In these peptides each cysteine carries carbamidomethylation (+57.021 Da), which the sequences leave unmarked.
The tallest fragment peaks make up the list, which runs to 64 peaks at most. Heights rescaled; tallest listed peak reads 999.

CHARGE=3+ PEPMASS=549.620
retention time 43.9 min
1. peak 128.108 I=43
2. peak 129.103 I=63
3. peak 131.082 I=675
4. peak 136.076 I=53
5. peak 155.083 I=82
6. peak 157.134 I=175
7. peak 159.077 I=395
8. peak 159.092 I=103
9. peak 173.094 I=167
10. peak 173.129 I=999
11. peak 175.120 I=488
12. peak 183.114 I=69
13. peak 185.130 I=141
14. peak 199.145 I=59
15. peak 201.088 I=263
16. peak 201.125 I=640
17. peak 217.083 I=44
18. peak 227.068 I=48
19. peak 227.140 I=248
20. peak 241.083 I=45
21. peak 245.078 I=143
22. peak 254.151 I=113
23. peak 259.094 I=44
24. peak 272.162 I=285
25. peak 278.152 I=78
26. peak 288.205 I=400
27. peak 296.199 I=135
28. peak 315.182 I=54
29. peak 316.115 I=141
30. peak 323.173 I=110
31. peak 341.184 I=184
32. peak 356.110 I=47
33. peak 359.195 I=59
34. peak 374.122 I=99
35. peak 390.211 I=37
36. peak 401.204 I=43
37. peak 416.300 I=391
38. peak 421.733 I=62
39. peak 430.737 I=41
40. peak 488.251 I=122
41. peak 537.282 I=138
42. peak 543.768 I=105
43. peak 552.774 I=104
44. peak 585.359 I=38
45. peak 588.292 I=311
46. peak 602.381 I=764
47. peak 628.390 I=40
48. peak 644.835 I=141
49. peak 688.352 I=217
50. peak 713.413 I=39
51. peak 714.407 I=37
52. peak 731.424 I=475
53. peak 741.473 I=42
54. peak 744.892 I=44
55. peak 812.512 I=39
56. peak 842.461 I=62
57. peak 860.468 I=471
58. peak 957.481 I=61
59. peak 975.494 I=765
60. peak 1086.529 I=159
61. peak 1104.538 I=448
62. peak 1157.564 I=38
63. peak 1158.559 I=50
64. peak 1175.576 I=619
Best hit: SAISIAEDEEWKRL (prob. 50%); SAISLAEDEEWKRI (prob. 50%)
The I/L forms fit the peaks equally well.
Measured neutral mass: 1645.838 Da
Fragment annotation under the best match:
- a2, 131.082
- internal-AI-28, 157.134
- b2, 159.077
- imm. W, 159.092
- internal-AE-28, 173.094
- internal-IS-28, 173.129
- internal-IS-18, 183.114
- internal-AI, 185.130
- internal-AE, 201.088
- internal-IS, 201.125
- internal-ED-28, 217.083
- internal-ED-18, 227.068
- internal-EE-18, 241.083
- internal-ED, 245.078
- b3-18, 254.151
- internal-EE, 259.094
- b3, 272.162
- y2, 288.205
- internal-WK, 315.182
- internal-AED, 316.115
- b4-18, 341.184
- internal-EDE-18, 356.110
- b4, 359.195
- internal-EDE, 374.122
- internal-SIAE, 401.204
- y3, 416.300
- y6-18^2, 421.733
- y6^2, 430.737
- y7^2, 488.251
- y8-18^2, 543.768
- y8^2, 552.774
- y4-17, 585.359
- y9^2, 588.292
- y4, 602.381
- y10^2, 644.835
- y11^2, 688.352
- y5-18, 713.413
- y5, 731.424
- y12^2, 744.892
- y6-18, 842.461
- y6, 860.468
- y7-18, 957.481
- y7, 975.494
- y8-18, 1086.529
- y8, 1104.538
- y9-18, 1157.564
- y9-17, 1158.559
- y9, 1175.576

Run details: The sample is from Homo sapiens. Fragmentation | HCD.